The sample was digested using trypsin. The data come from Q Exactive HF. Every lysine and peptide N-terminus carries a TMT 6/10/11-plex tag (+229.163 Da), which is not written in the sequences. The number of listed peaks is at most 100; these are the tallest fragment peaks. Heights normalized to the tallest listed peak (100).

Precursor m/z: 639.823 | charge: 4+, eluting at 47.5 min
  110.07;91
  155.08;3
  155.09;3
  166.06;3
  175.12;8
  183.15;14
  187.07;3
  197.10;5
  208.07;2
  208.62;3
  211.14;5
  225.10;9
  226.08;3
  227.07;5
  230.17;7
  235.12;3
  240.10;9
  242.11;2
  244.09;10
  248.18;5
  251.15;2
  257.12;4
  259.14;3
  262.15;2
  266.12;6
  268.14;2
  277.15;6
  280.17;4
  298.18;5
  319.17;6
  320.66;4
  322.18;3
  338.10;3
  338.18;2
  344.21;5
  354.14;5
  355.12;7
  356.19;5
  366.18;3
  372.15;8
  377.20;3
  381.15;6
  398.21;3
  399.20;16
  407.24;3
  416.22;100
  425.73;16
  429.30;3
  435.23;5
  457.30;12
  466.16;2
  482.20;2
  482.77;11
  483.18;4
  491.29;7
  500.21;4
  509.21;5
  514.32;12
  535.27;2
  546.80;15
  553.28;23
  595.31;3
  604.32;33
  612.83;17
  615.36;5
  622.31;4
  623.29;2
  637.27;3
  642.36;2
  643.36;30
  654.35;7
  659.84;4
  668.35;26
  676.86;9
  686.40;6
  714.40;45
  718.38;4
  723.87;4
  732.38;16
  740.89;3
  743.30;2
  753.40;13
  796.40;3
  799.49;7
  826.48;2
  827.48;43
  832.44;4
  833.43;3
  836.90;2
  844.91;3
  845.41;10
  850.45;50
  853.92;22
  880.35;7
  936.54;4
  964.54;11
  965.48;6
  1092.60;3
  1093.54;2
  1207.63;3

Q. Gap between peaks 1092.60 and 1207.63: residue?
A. gap=115.03; residue=aspartate (D); residue mass=115.03

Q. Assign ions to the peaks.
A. 175.12 = y1, 262.15 = y2, 319.17 = y3, 416.22 = y4, 208.62 = y4^2, 553.28 = y5, 277.15 = y5^2, 320.66 = y6^2, 753.40 = y7, 377.20 = y7^2, 850.45 = y8, 425.73 = y8^2, 965.48 = y9, 1093.54 = y10, 344.21 = b2, 457.30 = b3, 514.32 = b4, 643.36 = b5, 714.40 = b6, 827.48 = b7, 964.54 = b8, 482.77 = b8^2, 1092.60 = b9, 546.80 = b9^2, 1207.63 = b10, 604.32 = b10^2, 668.35 = b11^2, 732.38 = b12^2, 796.40 = b13^2, 853.92 = b14^2, 398.21 = y4-H2O, 399.20 = y4-NH3, 535.27 = y5-H2O, 268.14 = y5-H2O^2, 622.31 = y6-H2O, 623.29 = y6-NH3, 832.44 = y8-H2O, 833.43 = y8-NH3, 595.31 = b10-H2O^2, 659.84 = b11-NH3^2, 723.87 = b12-NH3^2, 844.91 = b14-H2O^2, 845.41 = b14-NH3^2, 429.30 = a3, 615.36 = a5, 686.40 = a6, 799.49 = a7, 936.54 = a8, 155.08 = internal PG, 183.15 = internal PL-CO, 187.07 = internal GE, 197.10 = internal SH-CO, 211.14 = internal PL, 225.10 = internal SH, 235.12 = internal HP, 242.11 = internal PGS, 244.09 = internal QD, 251.15 = internal LH, 257.12 = internal QQ, 266.12 = internal HQ, 280.17 = internal PLS-H2O, 298.18 = internal PLS, 322.18 = internal ALH, 338.18 = internal LSH, 372.15 = internal QDQ, 381.15 = internal HQD, 435.23 = internal PLSH, 500.21 = internal QDQQ, 509.21 = internal HQDQ, 110.07 = H immonium, 230.17 = intact tag

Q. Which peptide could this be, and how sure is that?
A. GGLGEALHQDQQQDPLSHPGSR
Confidence: 99%

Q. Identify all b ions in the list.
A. b2, b3, b4, b5, b6, b7, b8, b9, b10, b11, b12, b13 and b14.

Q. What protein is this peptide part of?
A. Immunoglobulin-like and fibronectin type III domain-containing protein 1 (A0A3Q2HDI2), residues 1785 to 1806; it is shared, with other genes numbering 1.